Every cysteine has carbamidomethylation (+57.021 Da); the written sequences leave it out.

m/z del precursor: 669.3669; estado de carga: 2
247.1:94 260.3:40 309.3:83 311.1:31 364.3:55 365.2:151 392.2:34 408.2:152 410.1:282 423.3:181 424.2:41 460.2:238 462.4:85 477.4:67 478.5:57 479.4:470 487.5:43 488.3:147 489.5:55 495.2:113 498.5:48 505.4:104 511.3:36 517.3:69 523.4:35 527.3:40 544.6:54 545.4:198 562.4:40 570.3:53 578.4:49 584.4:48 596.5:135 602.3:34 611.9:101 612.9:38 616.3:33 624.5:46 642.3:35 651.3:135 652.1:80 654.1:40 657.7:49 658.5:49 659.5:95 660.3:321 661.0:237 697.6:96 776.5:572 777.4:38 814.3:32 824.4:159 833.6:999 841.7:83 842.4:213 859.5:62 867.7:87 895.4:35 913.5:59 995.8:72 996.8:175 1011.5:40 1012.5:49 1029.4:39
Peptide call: LGGNYGPTVAVQR[+6.0201] (99%)
Modified residues: a heavy SILAC label on R13
Elemental formula: C52[13C]6H94N18O18
Monoisotopic mass: 1336.7195 Da
Bond coverage: 8 of 12
Protein: Branched-chain-amino-acid aminotransferase, mitochondrial (Bcat2, O35855)
Location: 231-243
Labelled peaks: y8 833.6 | y7 776.5 | y4 479.4 | p-H2O++ 660.3 | b9-NH3 842.4 | b6-NH3 545.4 | y9 996.8 | y3 408.2 | b5-NH3 488.3 | b5 505.4 | b7 659.5 | y4-NH3 462.4 | y2 309.3 | a5 477.4 | b9 859.5 | b10-NH3 913.5 | b5-NH3 isotope 489.5 | y5 578.4 | b11-NH3 1012.5 | b11-H2O 1011.5 | b6 562.4 | y7 isotope 777.4 | b7-NH3 642.3

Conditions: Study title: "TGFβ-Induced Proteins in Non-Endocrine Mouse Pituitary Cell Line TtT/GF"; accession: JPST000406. This one is from Mus musculus. Sample conditions: strain: TtT/GF; material: cultured cells; silac mix: vehicle (light) and SB431542 TGFβ receptor I inhibitor (heavy); fraction: fraction 16. For digestion, trypsin was used. The instrument used was LTQ Orbitrap. Low-resolution MS/MS; allow 0.5 m/z on fragment masses.